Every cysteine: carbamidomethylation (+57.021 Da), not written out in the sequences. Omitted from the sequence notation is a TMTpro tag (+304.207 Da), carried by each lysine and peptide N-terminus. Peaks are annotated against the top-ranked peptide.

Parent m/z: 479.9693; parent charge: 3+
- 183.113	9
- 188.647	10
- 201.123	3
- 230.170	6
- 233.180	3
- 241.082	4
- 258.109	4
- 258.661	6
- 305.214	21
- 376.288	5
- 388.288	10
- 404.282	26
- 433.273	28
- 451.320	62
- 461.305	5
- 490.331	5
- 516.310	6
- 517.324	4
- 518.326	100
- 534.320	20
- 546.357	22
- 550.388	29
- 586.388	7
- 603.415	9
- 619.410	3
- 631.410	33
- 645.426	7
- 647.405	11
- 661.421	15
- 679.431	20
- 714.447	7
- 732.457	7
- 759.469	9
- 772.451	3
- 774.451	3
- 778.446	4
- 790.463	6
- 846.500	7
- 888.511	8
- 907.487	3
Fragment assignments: 451.320 -> y1, 550.388 -> y2, 679.431 -> y3, 404.282 -> b1, 518.326 -> b2, 631.410 -> b3, 759.469 -> b4, 888.511 -> b5, 661.421 -> y3-H2O, 790.463 -> y4-NH3, 376.288 -> a1, 490.331 -> a2, 603.415 -> a3, 258.109 -> int QE, 305.214 -> intact tag
Possible identities: {"VNLQEVK": "99%"}
PTMs: only the fixed ones
Error: +0.9 ppm
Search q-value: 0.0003

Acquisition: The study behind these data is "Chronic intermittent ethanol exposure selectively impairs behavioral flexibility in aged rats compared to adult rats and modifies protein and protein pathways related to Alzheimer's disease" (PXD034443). The biological source of the sample is Rattus norvegicus. Enzymatic digestion was performed using trypsin. The mass spectrometer was Q Exactive HF.